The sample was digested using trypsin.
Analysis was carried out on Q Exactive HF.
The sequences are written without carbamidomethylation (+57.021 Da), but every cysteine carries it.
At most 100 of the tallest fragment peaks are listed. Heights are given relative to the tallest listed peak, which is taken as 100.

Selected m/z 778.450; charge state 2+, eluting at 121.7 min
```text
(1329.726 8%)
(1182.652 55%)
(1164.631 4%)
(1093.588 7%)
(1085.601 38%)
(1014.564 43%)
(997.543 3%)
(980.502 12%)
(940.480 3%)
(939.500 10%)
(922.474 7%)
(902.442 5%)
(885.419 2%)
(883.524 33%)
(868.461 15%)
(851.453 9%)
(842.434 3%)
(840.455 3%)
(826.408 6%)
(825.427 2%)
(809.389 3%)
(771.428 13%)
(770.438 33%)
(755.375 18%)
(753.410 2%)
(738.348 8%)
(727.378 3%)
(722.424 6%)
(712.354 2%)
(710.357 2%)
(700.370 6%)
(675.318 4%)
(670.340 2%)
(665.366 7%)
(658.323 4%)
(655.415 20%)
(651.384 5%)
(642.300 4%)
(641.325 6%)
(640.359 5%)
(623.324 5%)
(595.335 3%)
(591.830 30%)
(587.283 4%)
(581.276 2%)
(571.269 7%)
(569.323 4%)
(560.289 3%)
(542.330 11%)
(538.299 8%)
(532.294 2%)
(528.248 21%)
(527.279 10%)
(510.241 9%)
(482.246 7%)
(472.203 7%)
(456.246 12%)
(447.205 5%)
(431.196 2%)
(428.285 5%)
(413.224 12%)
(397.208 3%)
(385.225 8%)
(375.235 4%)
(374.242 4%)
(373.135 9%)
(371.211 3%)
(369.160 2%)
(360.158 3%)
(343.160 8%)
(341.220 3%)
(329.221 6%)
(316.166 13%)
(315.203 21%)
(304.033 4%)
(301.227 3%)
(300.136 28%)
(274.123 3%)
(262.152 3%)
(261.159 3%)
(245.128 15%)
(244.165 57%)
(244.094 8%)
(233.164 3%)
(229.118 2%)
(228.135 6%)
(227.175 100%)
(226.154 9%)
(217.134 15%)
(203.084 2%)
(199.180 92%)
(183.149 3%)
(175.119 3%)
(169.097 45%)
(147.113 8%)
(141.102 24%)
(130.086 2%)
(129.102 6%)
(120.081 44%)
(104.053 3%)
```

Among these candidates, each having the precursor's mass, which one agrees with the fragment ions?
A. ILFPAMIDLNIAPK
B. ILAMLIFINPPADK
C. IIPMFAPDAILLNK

Answer: A
Match counts for b and y ions: 16 for A, 9 for B and 9 for C.

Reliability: confident
Fragment annotation:
M immonium	104.053
F immonium	120.081
y1-H2O	129.102
y1-NH3	130.086
internal-PA-CO	141.102
y1	147.113
internal-PA	169.097
a2	199.180
internal-AM	203.084
internal-FP-CO	217.134
y2-H2O	226.154
b2	227.175
internal-LN	228.135
internal-ID	229.118
internal-LF-CO	233.164
y2	244.165
internal-FP	245.128
internal-LF	261.159
internal-PAM	300.136
y3	315.203
internal-FPA	316.166
internal-LNI	341.220
internal-DLN	343.160
internal-MID	360.158
b3	374.242
internal-PAMI	413.224
y4	428.285
internal-AMID	431.196
internal-FPAM	447.205
internal-IDLN	456.246
internal-PAMID	528.248
b5	542.330
y11++	591.830
y6	655.415
y12++	665.366
y7-NH3	753.410
y7	770.438
y8	883.524
y9-NH3	997.543
b9	1014.564
y10	1085.601
y11-H2O	1164.631
y11	1182.652
y12	1329.726